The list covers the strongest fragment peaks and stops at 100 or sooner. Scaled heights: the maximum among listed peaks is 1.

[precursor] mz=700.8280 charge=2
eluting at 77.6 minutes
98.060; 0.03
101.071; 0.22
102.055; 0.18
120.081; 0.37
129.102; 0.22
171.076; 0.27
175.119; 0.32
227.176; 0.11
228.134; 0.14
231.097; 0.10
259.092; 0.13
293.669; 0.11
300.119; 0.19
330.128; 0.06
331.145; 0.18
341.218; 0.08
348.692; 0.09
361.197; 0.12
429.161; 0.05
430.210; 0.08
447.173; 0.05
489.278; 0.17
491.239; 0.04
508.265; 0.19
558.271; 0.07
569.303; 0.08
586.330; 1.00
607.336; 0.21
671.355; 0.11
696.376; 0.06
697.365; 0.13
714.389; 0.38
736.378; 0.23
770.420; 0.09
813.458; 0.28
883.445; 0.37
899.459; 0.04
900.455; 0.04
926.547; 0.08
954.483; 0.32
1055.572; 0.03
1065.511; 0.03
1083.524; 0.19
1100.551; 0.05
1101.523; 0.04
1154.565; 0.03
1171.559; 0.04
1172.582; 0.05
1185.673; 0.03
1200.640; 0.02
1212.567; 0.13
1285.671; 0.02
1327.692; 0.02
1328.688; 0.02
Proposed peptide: STEEAFEVFWR
Match confidence: confident, 99%
Modifications: none
Molecular formula: C65H89N15O20
Calculated monoisotopic mass: 1399.6408 Da
Share of listed intensity explained: 46%
Backbone bonds with an ion: 9 of 10
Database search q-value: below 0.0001
Protein's organism: Mus musculus
Fragment assignments: y1 175.12, y2 361.20, y3 508.27, y4 607.34, y5 736.38, y6 883.45, y7 954.48, y8 1083.52, y9 1212.57, b4 447.17, y3-17 491.24, y8-18 1065.51, b2-18 171.08, b3-18 300.12, b4-18 429.16, internal TE 231.10, internal EE 259.09, internal EEA 330.13, imm(E) 102.06, imm(F) 120.08

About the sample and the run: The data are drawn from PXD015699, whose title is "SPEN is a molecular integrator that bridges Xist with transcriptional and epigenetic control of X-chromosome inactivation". The sample was taken from Mus musculus. Protein cleavage by trypsin. Recorded with HCD fragmentation (instrument: Q Exactive HF-X).